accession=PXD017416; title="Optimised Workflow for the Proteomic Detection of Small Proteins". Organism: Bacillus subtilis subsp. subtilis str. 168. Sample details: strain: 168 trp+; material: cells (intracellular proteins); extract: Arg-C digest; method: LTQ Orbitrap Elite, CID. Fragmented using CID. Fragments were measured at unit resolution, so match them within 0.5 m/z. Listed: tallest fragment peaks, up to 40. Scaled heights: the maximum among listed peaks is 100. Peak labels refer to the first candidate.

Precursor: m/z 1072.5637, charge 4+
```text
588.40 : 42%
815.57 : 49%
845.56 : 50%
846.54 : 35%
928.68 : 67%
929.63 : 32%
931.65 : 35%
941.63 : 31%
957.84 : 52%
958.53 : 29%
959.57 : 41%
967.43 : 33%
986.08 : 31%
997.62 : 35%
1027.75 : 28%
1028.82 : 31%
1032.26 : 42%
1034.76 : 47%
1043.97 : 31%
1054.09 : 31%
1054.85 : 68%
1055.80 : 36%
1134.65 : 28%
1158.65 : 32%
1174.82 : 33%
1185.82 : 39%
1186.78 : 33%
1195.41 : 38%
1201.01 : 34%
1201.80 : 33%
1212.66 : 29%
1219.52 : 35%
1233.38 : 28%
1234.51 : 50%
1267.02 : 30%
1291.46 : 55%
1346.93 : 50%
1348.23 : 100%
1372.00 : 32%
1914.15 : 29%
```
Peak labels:
928.68	y9
1291.46	b35^3
815.57	y8
1034.76	y28^3 or b27^3
588.40	y6
959.57	b9
1185.82	y12 or b11
1201.01	b32^3 or b21-H2O^2
929.63	y9+i
941.63	b9-H2O
1027.75	y10
Leading candidate: SIKAEEISTLIKQQIQNYQSDIEVQDVGTVIQVGDGIAR selected as M+1 (speculative, 20%) / SIKAEEISTLIKQQIQN(+0.98)YQSDIEVQDVGTVIQVGDGIAR (speculative, 5%) / SIKAEEISTLIKQQIQ(+0.98)NYQSDIEVQDVGTVIQVGDGIAR (speculative, 5%) / SIKAEEISTLIKQQIQNYQ(+0.98)SDIEVQDVGTVIQVGDGIAR (speculative, 5%)
Measured neutral mass: 4286.226 Da (M+1 peak)